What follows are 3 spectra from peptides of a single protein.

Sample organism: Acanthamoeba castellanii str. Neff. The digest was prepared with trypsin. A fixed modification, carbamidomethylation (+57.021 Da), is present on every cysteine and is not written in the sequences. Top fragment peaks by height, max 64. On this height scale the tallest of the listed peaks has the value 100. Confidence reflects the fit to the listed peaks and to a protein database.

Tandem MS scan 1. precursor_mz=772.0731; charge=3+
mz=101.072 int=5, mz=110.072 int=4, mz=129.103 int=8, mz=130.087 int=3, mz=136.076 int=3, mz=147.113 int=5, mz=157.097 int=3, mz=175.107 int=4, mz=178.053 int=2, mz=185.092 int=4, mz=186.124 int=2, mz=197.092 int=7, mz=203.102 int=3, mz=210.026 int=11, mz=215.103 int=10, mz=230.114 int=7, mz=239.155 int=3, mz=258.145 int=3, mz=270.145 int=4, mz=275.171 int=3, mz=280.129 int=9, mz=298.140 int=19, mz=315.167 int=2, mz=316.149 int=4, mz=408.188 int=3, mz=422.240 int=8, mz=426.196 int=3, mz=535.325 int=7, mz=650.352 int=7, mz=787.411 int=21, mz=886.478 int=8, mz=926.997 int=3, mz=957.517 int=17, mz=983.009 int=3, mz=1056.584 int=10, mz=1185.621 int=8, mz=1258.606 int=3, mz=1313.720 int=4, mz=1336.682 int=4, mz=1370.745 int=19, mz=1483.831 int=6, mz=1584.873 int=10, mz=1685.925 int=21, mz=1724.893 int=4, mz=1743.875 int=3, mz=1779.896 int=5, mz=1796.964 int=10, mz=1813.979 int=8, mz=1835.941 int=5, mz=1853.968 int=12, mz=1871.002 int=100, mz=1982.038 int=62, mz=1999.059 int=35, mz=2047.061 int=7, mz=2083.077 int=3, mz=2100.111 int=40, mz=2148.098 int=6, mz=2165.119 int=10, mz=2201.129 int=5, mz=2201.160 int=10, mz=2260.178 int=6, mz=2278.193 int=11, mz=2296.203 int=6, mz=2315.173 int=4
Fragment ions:
* 147.113 = y1 +K
* 275.171 = y2 +Q
* 422.240 = y3 +F
* 535.325 = y4 +I
* 650.352 = y5 +D
* 787.411 = y6 +H
* 886.478 = y7 +V
* 957.517 = y8 +A
* 1056.584 = y9 +V
* 1185.621 = y10 +E
* 1313.720 = y11 +K
* 1370.745 = y12 +G
* 1483.831 = y13 +L
* 1584.873 = y14 +T
* 1685.925 = y15 +T
* 1813.979 = y16 +Q
* 1871.002 = y17 +G
* 1999.059 = y18 +Q
* 2100.111 = y19 +T
* 2201.160 = y20 +T
* 215.103 = b2 +(ac)-AT
* 316.149 = b3 +T
* 1779.896 = b17
* 129.103 = y1-H2O
* 130.087 = y1-NH3
* 258.145 = y2-NH3
* 1796.964 = y16-NH3
* 1853.968 = y17-NH3
* 926.997 = y17-H2O²⁺
* 1982.038 = y18-NH3
* 2083.077 = y19-NH3
* 197.092 = b2-H2O
* 298.140 = b3-H2O
* 426.196 = b4-H2O
* 175.107 = int. TT-CO
* 185.092 = int. TT-H2O
* 186.124 = int. GK
* 203.102 = int. TT
* 230.114 = int. TQ
* 315.167 = int. GKE
* 101.072 = imm(Q)
* 110.072 = imm(H)
Proposed peptide: (ac)-ATTQGQTTLGKEVAVHDIFQK (99%)

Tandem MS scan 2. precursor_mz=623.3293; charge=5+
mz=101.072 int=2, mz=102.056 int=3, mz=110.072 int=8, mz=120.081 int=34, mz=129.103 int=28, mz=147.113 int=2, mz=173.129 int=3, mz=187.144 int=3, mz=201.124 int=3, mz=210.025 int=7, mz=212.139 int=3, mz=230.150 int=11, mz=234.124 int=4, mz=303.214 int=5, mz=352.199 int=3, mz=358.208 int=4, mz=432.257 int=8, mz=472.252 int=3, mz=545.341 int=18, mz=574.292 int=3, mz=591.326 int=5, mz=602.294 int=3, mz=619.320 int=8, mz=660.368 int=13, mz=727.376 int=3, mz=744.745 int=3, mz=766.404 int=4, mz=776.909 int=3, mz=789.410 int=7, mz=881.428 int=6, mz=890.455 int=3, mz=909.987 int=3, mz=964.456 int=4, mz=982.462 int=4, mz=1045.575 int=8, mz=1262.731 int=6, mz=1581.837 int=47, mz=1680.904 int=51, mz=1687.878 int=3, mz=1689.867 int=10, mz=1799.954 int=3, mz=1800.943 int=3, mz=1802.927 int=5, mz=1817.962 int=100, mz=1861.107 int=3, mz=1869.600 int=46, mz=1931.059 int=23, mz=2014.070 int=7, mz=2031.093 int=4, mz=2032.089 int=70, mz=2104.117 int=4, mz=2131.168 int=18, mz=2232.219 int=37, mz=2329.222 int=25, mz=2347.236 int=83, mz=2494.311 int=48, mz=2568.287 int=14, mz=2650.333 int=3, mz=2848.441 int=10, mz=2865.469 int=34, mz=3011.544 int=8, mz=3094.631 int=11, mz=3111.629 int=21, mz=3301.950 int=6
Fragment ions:
* 147.113 = y1 +K
* 303.214 = y2 +R
* 432.257 = y3 +E
* 545.341 = y4 +I
* 660.368 = y5 +D
* 789.410 = y6 +E
* 890.455 = y7 +T
* 1581.837 = y14
* 1680.904 = y15 +V
* 1817.962 = y16 +H
* 1931.059 = y17 +L
* 2032.089 = y18 +T
* 2131.168 = y19 +V
* 2232.219 = y20 +T
* 744.745 = y20³⁺
* 2347.236 = y21 +D
* 2494.311 = y22 +F
* 230.150 = b2 +TK
* 358.208 = b3 +Q
* 472.252 = b4 +N
* 619.320 = b5 +F
* 982.462 = b8 +FDT
* 766.404 = b13²⁺
* 2568.287 = b23
* 129.103 = y1-H2O
* 1799.954 = y16-H2O
* 1800.943 = y16-NH3
* 2014.070 = y18-H2O
* 2329.222 = y21-H2O
* 2865.469 = y25-H2O
* 212.139 = b2-H2O
* 602.294 = b5-NH3
* 964.456 = b8-H2O
* 591.326 = a5
* 173.129 = int. TV-CO
* 201.124 = int. TV
* 352.199 = int. TLH
* 101.072 = imm(Q)
* 102.056 = imm(E)
* 110.072 = imm(H)
* 120.081 = imm(F)
Proposed peptide: TKQNFFDTVTLHVGNRPGPLTEDIERK (99%)

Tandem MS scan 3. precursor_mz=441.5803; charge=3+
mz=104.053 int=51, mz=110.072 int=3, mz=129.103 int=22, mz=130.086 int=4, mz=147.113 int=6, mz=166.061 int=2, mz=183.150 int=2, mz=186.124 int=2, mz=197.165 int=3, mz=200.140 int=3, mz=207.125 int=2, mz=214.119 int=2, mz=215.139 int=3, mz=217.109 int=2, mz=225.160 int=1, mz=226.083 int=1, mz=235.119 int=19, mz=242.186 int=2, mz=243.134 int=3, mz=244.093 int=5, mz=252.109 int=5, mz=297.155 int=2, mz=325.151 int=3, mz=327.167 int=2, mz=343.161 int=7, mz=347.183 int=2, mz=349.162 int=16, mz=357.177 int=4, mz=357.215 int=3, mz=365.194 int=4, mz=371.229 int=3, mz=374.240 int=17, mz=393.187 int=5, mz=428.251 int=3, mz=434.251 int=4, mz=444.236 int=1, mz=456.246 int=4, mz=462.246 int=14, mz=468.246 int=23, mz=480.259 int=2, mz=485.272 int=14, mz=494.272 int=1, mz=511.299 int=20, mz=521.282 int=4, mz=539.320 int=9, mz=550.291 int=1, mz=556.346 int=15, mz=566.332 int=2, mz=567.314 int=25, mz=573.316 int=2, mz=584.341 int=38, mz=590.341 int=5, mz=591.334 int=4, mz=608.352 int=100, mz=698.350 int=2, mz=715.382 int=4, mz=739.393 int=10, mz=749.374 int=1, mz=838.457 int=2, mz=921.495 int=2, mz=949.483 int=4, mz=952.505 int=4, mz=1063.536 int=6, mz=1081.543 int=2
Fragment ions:
* 147.113 = y1 +K
* 374.240 = y3 +NI
* 511.299 = y4 +H
* 608.352 = y5 +P
* 739.393 = y6 +M
* 838.457 = y7 +V
* 952.505 = y8 +N
* 1081.543 = y9 +E
* 242.186 = b2 +KL
* 371.229 = b3 +E
* 485.272 = b4 +N
* 584.341 = b5 +V
* 715.382 = b6 +M
* 1063.536 = b9 +PHN
* 129.103 = y1-H2O
* 130.086 = y1-NH3
* 357.215 = y3-NH3
* 494.272 = y4-NH3
* 225.160 = b2-NH3
* 468.246 = b4-NH3
* 566.332 = b5-H2O
* 567.314 = b5-NH3
* 698.350 = b6-NH3
* 556.346 = a5
* 186.124 = int. NV-CO
* 207.125 = int. PH-CO
* 214.119 = int. NV
* 215.139 = int. LE-CO
* 226.083 = int. EN-H2O
* 235.119 = int. PH
* 243.134 = int. LE
* 244.093 = int. EN
* 252.109 = int. HN
* 325.151 = int. ENV-H2O
* 343.161 = int. ENV
* 349.162 = int. PHN
* 357.177 = int. LEN
* 365.194 = int. HNI
* 456.246 = int. LENV
* 462.246 = int. PHNI
* 104.053 = imm(M)
* 110.072 = imm(H)
Proposed peptide: KLENVMPHNIK (99%)

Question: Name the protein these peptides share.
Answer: DUF2267 domain-containing protein (ACA1_289850, L8HJ38).

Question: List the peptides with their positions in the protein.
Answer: ATTQGQTTLGKEVAVHDIFQK (2-22), TKQNFFDTVTLHVGNRPGPLTEDIERK (97-123), KLENVMPHNIK (142-152).

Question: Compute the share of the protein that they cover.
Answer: 34%, that is 59 of 174 residues.